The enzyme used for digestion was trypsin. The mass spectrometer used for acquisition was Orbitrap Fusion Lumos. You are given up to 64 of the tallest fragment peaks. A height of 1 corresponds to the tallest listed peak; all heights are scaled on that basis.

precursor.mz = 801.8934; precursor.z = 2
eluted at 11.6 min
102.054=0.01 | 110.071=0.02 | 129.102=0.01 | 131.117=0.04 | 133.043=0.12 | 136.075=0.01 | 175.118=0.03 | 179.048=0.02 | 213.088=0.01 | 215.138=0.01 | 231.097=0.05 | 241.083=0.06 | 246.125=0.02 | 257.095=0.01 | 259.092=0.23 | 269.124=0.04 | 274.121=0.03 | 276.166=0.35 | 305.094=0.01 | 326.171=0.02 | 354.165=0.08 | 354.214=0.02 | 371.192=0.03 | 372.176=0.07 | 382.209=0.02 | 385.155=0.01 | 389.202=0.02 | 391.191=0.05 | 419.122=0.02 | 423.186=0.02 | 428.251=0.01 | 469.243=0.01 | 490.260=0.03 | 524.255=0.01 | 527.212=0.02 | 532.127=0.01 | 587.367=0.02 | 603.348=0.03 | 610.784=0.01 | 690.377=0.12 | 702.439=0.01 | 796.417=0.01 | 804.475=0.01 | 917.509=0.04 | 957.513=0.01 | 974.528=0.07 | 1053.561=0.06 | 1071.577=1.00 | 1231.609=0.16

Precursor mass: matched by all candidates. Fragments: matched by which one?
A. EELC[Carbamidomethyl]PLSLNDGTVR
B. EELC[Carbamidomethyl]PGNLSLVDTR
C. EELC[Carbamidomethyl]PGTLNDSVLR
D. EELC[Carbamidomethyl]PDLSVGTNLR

B. For the b and y ions, the match counts are 6 for A, 12 for B, 7 for C and 6 for D.

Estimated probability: 0.99
Peaks accounted for:
1071.577	y10
276.166	y2
259.092	b2
1231.609	y11
690.377	y6
133.043	Imm-C(cam)
354.165	b3-H2O
372.176	b3
974.528	y9
241.083	b2-H2O
1053.561	y10-H2O
231.097	a2
391.191	y3
269.124	internal PGN
917.509	y8
274.121	internal LC[Carbamidomethyl]
175.118	y1
603.348	y5
490.260	y4
246.125	internal LC[Carbamidomethyl]-CO
382.209	internal PGNL
469.243	internal PGNLS
102.054	a1
428.251	internal NLSL